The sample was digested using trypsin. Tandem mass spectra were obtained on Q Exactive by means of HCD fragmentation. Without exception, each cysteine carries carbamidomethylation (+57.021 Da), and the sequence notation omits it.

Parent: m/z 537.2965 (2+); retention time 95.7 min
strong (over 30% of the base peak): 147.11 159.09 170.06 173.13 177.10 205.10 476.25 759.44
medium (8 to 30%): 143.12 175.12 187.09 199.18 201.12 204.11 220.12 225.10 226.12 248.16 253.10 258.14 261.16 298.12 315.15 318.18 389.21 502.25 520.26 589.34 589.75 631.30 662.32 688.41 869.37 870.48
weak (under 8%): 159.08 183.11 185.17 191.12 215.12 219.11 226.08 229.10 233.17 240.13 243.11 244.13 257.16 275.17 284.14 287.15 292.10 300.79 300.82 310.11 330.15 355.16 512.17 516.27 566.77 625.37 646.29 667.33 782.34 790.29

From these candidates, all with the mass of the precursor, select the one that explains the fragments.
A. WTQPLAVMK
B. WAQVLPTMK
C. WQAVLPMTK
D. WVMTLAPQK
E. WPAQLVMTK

Answer: C, WQAVLPMTK. Matched b and y ions stand at 1 for A, 4 for B, 7 for C, 2 for D and 3 for E.

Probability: 99%
Assignments:
| m/z | ion |
|---|---|
| 147.11 | y1 |
| 159.09 | immonium W |
| 248.16 | y2 |
| 287.15 | a2 |
| 298.12 | b2-NH3 |
| 315.15 | b2 |
| 330.15 | int PMT |
| 476.25 | y4 |
| 589.34 | y5 |
| 688.41 | y6 |
| 759.44 | y7 |
| 870.48 | y8-NH3 |